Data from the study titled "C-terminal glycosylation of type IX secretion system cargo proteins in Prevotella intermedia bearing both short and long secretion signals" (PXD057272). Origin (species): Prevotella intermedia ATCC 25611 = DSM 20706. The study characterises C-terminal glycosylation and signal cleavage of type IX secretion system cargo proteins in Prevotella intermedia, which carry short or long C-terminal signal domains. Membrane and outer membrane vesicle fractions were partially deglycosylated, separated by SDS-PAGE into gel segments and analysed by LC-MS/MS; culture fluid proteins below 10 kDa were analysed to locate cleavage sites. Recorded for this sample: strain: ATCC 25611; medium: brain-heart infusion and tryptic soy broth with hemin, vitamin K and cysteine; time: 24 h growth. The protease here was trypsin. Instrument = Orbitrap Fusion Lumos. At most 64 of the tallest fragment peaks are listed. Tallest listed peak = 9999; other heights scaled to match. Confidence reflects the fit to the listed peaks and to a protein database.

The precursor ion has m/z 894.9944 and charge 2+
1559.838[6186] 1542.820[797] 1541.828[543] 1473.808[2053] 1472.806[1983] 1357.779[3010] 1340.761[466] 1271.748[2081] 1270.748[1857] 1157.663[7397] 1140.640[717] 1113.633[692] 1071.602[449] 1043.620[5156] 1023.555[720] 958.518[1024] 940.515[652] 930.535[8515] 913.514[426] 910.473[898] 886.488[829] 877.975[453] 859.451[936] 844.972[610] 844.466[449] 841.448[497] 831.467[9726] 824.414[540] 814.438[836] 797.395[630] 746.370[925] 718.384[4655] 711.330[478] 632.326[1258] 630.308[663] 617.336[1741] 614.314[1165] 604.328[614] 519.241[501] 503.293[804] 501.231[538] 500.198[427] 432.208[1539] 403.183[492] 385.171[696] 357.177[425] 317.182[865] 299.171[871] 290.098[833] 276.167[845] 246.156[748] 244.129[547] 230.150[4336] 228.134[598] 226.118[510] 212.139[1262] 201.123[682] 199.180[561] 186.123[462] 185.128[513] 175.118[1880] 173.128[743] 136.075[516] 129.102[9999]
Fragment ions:
831.467 → y7
930.535 → y8
1157.663 → y10
1559.838 → y14
1043.620 → y9
718.384 → y6
230.150 → b2
1357.779 → y12
1271.748 → y11 isotope
1473.808 → y13 isotope
1472.806 → y13
175.118 → y1
1270.748 → y11
617.336 → y5
432.208 → b4
212.139 → b2-H2O
632.326 → b6
614.314 → b6-H2O
958.518 → b9
859.451 → b8
746.370 → b7
299.171 → b3-H2O
317.182 → b3
276.167 → y2
814.438 → y7-NH3
290.098 → internal SDS
886.488 → prec-NH3++
503.293 → y4
1542.820 → y14-NH3
173.128 → internal SL-CO
1140.640 → y10-NH3
201.123 → internal SL
940.515 → b9-H2O
604.328 → a6
844.972 → y15++ isotope
228.134 → internal LN
1541.828 → y14-H2O
501.231 → b5-H2O
519.241 → b5
841.448 → b8-H2O
403.183 → internal SDSL
1340.761 → y12-NH3
1071.602 → b10
844.466 → y15++
913.514 → y8-NH3
Candidate peptides: {"TKSDSLNLVLTNNLTR": 0.99}
PTMs: none; Elemental formula: C75H133N23O27; Calculated monoisotopic mass: 1787.9741 Da; Precursor mass error: +0.1 ppm; Observed mass: 1787.974 Da